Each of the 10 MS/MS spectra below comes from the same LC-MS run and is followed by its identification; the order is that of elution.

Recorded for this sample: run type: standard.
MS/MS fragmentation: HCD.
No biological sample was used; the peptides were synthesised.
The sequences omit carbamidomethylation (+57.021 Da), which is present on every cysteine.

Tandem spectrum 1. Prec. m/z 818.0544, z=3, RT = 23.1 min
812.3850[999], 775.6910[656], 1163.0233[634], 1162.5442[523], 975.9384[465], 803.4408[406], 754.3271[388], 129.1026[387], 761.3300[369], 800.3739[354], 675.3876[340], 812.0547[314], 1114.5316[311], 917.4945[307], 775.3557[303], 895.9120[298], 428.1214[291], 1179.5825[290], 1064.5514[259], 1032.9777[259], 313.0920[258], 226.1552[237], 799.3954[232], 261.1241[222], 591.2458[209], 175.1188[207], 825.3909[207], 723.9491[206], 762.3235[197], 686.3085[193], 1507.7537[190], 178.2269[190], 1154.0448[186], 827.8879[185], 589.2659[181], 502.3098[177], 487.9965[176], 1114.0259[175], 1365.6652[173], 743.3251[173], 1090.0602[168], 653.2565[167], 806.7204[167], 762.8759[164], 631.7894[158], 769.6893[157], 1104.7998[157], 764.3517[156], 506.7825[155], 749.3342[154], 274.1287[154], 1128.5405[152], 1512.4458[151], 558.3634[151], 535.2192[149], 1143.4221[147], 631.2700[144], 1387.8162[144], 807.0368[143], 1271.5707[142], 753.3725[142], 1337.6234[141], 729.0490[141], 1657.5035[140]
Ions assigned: 175.1188: y1; 675.3876: y6; 803.4408: y7; 917.4945: y8; 1064.5514: y9; 1179.5825: y10; 762.8759: y13++; 895.9120: y15++; 975.9384: y16++; 1114.0259: y18++; 1162.5442: y19++; 226.1552: b2; 502.3098: b4; 799.3954: b6; 1154.0448: y19-NH3++; 686.3085: b11-NH3++; 812.0547: precursor-H2O+++; 812.3850: precursor-NH3+++; 1114.5316: y18++ M+1
Peptide matches:
1) KPYICHECGKDFNQSSNLVR - 99%
Molecular formula: C104H162N32O33S2

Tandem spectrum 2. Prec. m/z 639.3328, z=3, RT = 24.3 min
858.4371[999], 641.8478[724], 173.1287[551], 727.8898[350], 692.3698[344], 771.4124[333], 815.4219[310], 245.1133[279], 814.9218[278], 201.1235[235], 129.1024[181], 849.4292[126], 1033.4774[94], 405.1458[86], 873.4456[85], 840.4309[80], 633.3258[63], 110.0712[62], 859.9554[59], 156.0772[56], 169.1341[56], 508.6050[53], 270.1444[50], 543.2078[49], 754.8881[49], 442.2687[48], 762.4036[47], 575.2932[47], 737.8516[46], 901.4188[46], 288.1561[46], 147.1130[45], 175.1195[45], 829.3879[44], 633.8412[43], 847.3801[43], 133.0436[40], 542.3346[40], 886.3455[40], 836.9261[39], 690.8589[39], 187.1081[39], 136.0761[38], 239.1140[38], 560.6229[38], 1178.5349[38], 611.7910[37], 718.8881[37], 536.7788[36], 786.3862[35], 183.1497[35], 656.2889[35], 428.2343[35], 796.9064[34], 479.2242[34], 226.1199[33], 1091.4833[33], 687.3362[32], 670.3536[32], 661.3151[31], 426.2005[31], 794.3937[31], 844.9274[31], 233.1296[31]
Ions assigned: 175.1195: y1; 536.7788: y11++; 641.8478: y13++; 692.3698: y14++; 727.8898: y15++; 771.4124: y16++; 814.9218: y17++; 858.4371: y18++; 201.1235: b2; 288.1561: b3; 718.8881: y15-H2O++; 762.4036: y16-H2O++; 849.4292: y18-H2O++; 270.1444: b3-H2O; 173.1287: a2; 633.3258: precursor-H2O+++; 815.4219: y17++ M+1
Peptide matches:
1) SLSSSATPLSSPARSGPSAR - 90%
Molecular formula: C78H134N26O30

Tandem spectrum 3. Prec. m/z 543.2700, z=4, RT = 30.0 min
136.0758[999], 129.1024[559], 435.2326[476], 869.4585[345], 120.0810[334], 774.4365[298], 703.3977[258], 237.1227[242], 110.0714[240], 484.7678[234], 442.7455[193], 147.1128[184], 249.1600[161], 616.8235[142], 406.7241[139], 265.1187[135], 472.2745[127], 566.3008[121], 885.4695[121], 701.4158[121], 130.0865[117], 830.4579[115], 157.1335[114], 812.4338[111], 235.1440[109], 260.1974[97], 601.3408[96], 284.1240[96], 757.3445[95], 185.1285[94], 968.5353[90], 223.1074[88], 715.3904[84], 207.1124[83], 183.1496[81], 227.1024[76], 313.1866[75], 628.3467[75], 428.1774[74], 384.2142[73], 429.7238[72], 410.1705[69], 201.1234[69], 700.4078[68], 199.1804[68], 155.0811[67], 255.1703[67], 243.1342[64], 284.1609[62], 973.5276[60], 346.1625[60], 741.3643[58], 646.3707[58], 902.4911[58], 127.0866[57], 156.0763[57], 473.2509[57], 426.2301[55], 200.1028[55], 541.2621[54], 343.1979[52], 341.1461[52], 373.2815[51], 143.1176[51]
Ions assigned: 147.1128: y1; 628.3467: y5; 715.3904: y6; 812.4338: y7; 406.7241: y7++; 869.4585: y8; 435.2326: y8++; 968.5353: y9; 484.7678: y9++; 566.3008: y10++; 616.8235: y11++; 541.2621: b6; 129.1024: y1-H2O; 130.0865: y1-NH3; 426.2301: y8-H2O++; 757.3445: b8-H2O; 183.1496: a2; 127.0866: GP-CO internal; 155.0811: GP internal; 237.1227: YT-CO internal; 265.1187: YT internal; 284.1240: PAD internal; 341.1461: PADG internal; 428.1774: PADGS internal; 110.0714: imm H; 120.0810: imm F; 136.0758: imm Y
Peptide matches:
1) LPADGSFSYTYVGPSHRTSK - 90%
Molecular formula: C97H144N26O31

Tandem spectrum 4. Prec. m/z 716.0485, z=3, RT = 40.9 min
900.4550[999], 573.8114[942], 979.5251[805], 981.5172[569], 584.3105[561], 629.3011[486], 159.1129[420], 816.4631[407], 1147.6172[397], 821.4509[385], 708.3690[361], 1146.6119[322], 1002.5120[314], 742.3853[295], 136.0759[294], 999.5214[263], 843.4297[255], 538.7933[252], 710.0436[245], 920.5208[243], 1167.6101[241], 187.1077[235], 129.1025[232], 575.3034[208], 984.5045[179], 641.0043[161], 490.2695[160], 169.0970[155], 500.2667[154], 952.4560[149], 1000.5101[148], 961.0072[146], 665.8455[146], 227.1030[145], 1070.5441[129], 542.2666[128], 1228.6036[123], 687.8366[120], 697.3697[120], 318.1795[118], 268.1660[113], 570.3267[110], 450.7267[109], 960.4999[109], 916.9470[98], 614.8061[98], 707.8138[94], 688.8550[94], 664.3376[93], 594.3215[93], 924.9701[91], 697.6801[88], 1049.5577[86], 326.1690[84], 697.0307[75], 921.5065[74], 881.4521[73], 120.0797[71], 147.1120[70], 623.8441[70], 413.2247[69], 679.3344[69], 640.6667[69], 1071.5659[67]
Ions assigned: 413.2247: y3; 542.2666: y4; 629.3011: y5; 742.3853: y6; 843.4297: y7; 900.4550: y8; 450.7267: y8++; 999.5214: y9; 500.2667: y9++; 1070.5441: y10; 1167.6101: y11; 584.3105: y11++; 665.8455: y12++; 570.3267: b6; 816.4631: b8; 979.5251: b9; 490.2695: b9++; 538.7933: b10++; 1147.6172: b11; 623.8441: b12++; 981.5172: y9-H2O; 575.3034: y11-H2O++; 710.0436: precursor-H2O+++; 169.0970: PA internal; 268.1660: PAV internal; 120.0797: imm F; 136.0759: imm Y
Peptide matches:
1) GDGLKVFVYPAVGTISETHR - 99%
Molecular formula: C97H152N26O29

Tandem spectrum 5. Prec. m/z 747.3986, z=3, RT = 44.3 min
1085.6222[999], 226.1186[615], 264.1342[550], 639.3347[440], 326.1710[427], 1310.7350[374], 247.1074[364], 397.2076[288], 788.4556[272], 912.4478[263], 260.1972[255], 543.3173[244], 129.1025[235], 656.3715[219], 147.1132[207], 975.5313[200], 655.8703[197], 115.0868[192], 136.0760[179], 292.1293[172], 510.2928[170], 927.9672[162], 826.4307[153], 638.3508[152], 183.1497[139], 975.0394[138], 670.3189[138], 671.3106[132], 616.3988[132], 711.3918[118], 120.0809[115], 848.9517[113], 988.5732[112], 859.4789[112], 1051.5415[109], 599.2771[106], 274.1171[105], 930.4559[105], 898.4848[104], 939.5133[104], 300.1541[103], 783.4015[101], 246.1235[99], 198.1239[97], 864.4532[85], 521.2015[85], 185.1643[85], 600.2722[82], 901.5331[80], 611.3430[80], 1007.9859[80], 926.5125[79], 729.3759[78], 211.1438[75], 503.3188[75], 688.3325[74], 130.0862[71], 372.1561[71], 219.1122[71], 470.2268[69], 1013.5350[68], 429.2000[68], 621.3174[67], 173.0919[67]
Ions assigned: 147.1132: y1; 260.1972: y2; 503.3188: y4; 616.3988: y5; 788.4556: y7; 901.5331: y8; 988.5732: y9; 1085.6222: y10; 543.3173: y10++; 1310.7350: y12; 655.8703: y12++; 926.5125: y17++; 975.0394: y18++; 292.1293: b2; 688.3325: b6; 930.4559: b8; 129.1025: y1-H2O; 130.0862: y1-NH3; 711.3918: y13-H2O++; 274.1171: b2-H2O; 372.1561: b3-NH3; 599.2771: b5-H2O; 600.2722: b5-NH3; 670.3189: b6-H2O; 671.3106: b6-NH3; 783.4015: b7-H2O; 912.4478: b8-H2O; 264.1342: a2; 183.1497: PL-CO internal; 198.1239: PQ-CO internal; 211.1438: PL internal; 226.1186: PQ internal; 300.1541: LDA internal; 326.1710: PLD internal; 397.2076: PLDA internal; 429.2000: DALE internal; 470.2268: PSIGD internal; 510.2928: PLDAL internal; 639.3347: PLDALE internal; 136.0760: imm Y; 656.3715: y12++ M+1
Peptide matches:
1) QYPLDALEPQPSIGDIKDIK - 99%
Molecular formula: C101H162N24O33

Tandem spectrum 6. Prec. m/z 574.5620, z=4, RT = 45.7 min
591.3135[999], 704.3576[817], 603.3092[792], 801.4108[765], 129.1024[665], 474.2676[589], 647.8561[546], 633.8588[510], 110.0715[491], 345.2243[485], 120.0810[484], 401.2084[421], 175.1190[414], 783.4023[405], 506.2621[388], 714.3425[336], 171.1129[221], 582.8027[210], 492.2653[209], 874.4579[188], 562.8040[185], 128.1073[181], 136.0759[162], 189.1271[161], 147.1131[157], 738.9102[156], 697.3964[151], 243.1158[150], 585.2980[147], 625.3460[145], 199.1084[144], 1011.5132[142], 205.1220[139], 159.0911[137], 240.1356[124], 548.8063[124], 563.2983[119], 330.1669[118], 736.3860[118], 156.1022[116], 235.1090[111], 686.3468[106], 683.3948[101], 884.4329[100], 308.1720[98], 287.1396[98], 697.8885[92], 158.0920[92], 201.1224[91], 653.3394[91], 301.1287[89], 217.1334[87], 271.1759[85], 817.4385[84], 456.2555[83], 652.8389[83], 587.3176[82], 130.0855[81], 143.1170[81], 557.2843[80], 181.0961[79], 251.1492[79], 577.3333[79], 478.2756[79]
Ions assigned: 175.1190: y1; 345.2243: y3; 474.2676: y4; 603.3092: y5; 801.4108: y7; 401.2084: y7++; 557.2843: b4; 704.3576: b5; 817.4385: b6; 874.4579: b7; 1011.5132: b8; 506.2621: b8++; 562.8040: b9++; 591.3135: b10++; 647.8561: b11++; 697.3964: b12++; 158.0920: y1-NH3; 271.1759: y2-NH3; 456.2555: y4-H2O; 585.2980: y5-H2O; 783.4023: y7-H2O; 492.2653: y9-H2O++; 548.8063: y10-H2O++; 633.8588: y12-H2O++; 240.1356: b2-NH3; 120.0810: b2-H2O++; 686.3468: b5-H2O; 582.8027: b10-NH3++; 738.9102: b13-H2O++; 143.1170: LG-CO internal; 171.1129: LG internal; 181.0961: TP-H2O internal; 199.1084: TP internal; 201.1224: VT internal; 251.1492: HL internal; 301.1287: NW internal; 308.1720: LGH internal; 110.0715: imm H; 159.0911: imm W
Peptide matches:
1) KQNWFLGHLGLVTPTEEGLR - 99%
Molecular formula: C105H163N29O29

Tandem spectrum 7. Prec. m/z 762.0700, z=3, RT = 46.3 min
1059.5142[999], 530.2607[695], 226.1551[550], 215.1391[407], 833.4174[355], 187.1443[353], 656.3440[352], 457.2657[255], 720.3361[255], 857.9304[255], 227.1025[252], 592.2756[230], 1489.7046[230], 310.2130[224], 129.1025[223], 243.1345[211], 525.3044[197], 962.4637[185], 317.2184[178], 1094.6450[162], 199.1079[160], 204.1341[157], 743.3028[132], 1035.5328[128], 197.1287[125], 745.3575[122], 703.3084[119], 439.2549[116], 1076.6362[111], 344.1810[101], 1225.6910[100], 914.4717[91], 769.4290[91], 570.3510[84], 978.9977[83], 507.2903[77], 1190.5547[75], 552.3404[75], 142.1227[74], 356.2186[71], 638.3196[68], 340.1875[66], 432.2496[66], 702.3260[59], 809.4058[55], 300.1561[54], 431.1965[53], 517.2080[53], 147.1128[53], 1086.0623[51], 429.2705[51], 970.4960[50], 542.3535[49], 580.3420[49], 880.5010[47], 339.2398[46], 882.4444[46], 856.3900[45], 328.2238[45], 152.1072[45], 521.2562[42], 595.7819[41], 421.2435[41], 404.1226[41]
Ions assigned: 147.1128: y1; 204.1341: y2; 317.2184: y3; 432.2496: y4; 592.2756: y5; 720.3361: y6; 833.4174: y7; 962.4637: y8; 1059.5142: y9; 530.2607: y9++; 1190.5547: y10; 595.7819: y10++; 1489.7046: y13; 745.3575: y13++; 809.4058: y14++; 857.9304: y15++; 914.4717: y16++; 978.9977: y17++; 1035.5328: y18++; 1086.0623: y19++; 215.1391: b2; 328.2238: b3; 457.2657: b4; 570.3510: b5; 1094.6450: b10; 1225.6910: b11; 129.1025: y1-H2O; 702.3260: y6-H2O; 703.3084: y6-NH3; 521.2562: y9-H2O++; 197.1287: b2-H2O; 310.2130: b3-H2O; 439.2549: b4-H2O; 552.3404: b5-H2O; 1076.6362: b10-H2O; 187.1443: a2; 429.2705: a4; 542.3535: a5; 199.1079: PT internal; 226.1551: PK internal; 227.1025: PE internal; 243.1345: IE internal; 300.1561: PTT internal; 339.2398: LPK internal; 340.1875: ELP internal; 344.1810: TIE internal; 356.2186: IEL internal; 404.1226: QCD internal; 431.1965: PTTM internal; 517.2080: IQCD internal; 525.3044: PKPTT internal; 656.3440: PKPTTM internal; 743.3028: PEIQCD internal
Peptide matches:
1) LTIELPKPTTMPEIQCDLGK - 99%
Molecular formula: C100H170N24O32S2

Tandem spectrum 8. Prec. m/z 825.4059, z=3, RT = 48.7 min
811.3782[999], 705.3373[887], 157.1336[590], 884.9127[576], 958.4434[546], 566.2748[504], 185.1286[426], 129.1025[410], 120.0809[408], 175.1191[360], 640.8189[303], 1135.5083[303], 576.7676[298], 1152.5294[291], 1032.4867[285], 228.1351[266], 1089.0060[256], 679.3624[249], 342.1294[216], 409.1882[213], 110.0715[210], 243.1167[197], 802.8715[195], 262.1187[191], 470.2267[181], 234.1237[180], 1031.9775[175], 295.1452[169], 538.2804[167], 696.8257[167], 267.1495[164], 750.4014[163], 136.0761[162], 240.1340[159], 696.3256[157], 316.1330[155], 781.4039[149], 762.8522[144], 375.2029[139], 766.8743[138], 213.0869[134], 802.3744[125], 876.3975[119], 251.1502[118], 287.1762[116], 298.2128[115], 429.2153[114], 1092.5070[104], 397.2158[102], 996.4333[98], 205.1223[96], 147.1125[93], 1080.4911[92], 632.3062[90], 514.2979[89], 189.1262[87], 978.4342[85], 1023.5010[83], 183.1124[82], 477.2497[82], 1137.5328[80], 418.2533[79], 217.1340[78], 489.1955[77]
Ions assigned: 175.1191: y1; 418.2533: y3; 1152.5294: y9; 576.7676: y9++; 640.8189: y10++; 705.3373: y11++; 762.8522: y12++; 811.3782: y13++; 884.9127: y14++; 958.4434: y15++; 1031.9775: y16++; 1089.0060: y17++; 185.1286: b2; 298.2128: b3; 1135.5083: y9-NH3; 632.3062: y10-NH3++; 696.3256: y11-H2O++; 696.8257: y11-NH3++; 802.3744: y13-H2O++; 802.8715: y13-NH3++; 876.3975: y14-NH3++; 1080.4911: y17-NH3++; 157.1336: a2; 213.0869: PD internal; 228.1351: LN internal; 234.1237: NF-CO internal; 262.1187: NF internal; 267.1495: FF-CO internal; 295.1452: FF internal; 342.1294: PDE internal; 375.2029: LNF internal; 409.1882: NFF internal; 470.2267: PDEK internal; 489.1955: FPDE internal; 120.0809: imm F; 136.0761: imm Y; 1032.4867: y16++ M+1
Peptide matches:
1) ALLNFFFPDEKPYSEEESRR - 99%
Molecular formula: C113H164N28O35

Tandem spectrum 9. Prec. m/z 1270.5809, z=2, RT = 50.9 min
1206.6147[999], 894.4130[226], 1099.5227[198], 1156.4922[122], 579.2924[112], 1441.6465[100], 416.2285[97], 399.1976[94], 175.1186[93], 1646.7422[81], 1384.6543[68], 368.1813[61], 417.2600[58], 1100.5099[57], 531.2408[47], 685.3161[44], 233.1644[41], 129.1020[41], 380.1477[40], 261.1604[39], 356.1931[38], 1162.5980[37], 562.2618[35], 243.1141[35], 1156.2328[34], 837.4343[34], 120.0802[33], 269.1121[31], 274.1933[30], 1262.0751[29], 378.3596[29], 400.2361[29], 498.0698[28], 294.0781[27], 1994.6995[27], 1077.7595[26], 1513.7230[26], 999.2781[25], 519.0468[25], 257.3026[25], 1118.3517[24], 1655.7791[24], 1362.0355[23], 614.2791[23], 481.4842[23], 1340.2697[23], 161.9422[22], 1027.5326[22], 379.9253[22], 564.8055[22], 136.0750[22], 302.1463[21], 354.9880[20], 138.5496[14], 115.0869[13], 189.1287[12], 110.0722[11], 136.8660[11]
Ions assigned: 175.1186: y1; 416.2285: y4; 579.2924: y5; 894.4130: y7; 1156.4922: y9; 1441.6465: y12; 261.1604: b2; 417.2600: b3; 837.4343: b6; 1099.5227: b8; 1384.6543: b11; 1646.7422: b13; 302.1463: y3-NH3; 399.1976: y4-NH3; 562.2618: y5-NH3; 400.2361: b3-NH3; 1513.7230: b12-H2O; 233.1644: a2; 1262.0751: precursor-NH3++; 120.0802: imm F; 136.0750: imm Y
Peptide matches:
1) FLRQYEFDGLDFDWEYPGSR - 90%
Molecular formula: C119H158N28O35

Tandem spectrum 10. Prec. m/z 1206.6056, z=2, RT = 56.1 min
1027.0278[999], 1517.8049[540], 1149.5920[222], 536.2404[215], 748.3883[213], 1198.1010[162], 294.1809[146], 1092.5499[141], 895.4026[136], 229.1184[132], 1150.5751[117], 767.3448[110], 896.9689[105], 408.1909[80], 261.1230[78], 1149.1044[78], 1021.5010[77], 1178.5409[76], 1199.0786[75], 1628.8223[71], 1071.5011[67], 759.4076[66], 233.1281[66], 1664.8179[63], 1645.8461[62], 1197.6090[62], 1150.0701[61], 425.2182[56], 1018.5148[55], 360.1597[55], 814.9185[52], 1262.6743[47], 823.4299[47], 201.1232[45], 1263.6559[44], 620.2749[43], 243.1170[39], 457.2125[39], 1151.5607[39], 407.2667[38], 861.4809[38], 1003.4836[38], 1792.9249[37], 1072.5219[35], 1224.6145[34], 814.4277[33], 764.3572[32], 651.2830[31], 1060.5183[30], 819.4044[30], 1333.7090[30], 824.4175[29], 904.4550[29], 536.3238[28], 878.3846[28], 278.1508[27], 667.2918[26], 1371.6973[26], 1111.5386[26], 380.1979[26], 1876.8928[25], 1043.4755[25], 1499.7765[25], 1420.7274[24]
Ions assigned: 294.1809: y2; 407.2667: y3; 748.3883: y6; 861.4809: y7; 1021.5010: y8; 1149.5920: y9; 1262.6743: y10; 1333.7090: y11; 1517.8049: y13; 759.4076: y13++; 1645.8461: y14; 823.4299: y14++; 1792.9249: y15; 896.9689: y15++; 1027.0278: y17++; 1092.5499: y18++; 1149.1044: y19++; 229.1184: b2; 360.1597: b3; 457.2125: b4; 620.2749: b5; 767.3448: b6; 895.4026: b7; 1664.8179: b14; 1876.8928: b16; 1003.4836: b17++; 1499.7765: y13-H2O; 1628.8223: y14-NH3; 814.4277: y14-H2O++; 814.9185: y14-NH3++; 1018.5148: y17-NH3++; 878.3846: b7-NH3; 201.1232: a2; 1197.6090: precursor-H2O++; 1198.1010: precursor-NH3++; 233.1281: PY-CO internal; 261.1230: PY internal; 408.1909: PYF internal
Peptide matches:
1) DLMPYFQPSAIKCLPDEIFK - 99%
Molecular formula: C112H170N24O31S2